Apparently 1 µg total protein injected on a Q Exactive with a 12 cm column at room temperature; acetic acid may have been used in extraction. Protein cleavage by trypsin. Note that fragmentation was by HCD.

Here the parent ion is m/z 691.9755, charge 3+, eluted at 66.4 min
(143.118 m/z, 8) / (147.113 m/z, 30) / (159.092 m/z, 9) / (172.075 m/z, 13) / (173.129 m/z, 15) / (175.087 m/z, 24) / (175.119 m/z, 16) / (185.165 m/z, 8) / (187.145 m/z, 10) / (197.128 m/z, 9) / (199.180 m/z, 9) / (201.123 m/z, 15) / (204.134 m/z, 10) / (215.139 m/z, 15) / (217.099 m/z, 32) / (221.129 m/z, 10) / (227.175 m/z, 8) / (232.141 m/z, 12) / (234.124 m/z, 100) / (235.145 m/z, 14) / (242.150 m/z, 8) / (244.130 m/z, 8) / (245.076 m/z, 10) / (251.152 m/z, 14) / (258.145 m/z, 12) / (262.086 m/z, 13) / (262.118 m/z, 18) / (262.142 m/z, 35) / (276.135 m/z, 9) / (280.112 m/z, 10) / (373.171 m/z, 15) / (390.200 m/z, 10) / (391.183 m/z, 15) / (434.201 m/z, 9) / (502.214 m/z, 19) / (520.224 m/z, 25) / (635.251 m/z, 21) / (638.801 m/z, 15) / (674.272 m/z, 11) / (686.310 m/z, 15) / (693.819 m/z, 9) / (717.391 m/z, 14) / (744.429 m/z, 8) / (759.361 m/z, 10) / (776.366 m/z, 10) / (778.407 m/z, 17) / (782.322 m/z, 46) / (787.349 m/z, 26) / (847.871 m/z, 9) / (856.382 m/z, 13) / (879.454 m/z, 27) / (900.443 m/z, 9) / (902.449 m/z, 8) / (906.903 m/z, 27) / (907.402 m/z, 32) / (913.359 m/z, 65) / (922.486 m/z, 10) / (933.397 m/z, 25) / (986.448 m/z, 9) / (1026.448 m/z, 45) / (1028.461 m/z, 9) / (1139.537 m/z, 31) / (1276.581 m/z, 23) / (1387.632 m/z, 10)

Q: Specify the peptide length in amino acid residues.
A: It contains 16 residues.

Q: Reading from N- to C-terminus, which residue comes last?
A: That is lysine (K).

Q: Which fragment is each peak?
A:
mz,ion
147.11,y1
262.14,y2
391.18,y3
520.22,y4
635.25,y5
782.32,y6
913.36,y7
1026.45,y8
1139.54,y9
1276.58,y10
638.80,y10 2+
776.37,y12 2+
856.38,y13 2+
262.12,b2
906.90,b14 2+
244.13,y2-H2O
373.17,y3-H2O
502.21,y4-H2O
1387.63,y11-NH3
693.82,y11-H2O 2+
847.87,y13-NH3 2+
234.12,a2
686.31,parent-NH3 3+
199.18,int(LI-CO)
227.18,int(LI)
245.08,int(DE)
251.15,int(HL)
262.09,int(TC(cam))
276.14,int(FQ)
907.40,b14 2+ 13C

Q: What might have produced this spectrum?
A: NFTC(cam)FQHLIMFDEEDK (99%)

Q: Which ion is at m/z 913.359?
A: The ion y7 accounts for m/z 913.359: the last 7 residues (MFDEEDK), charge 1+.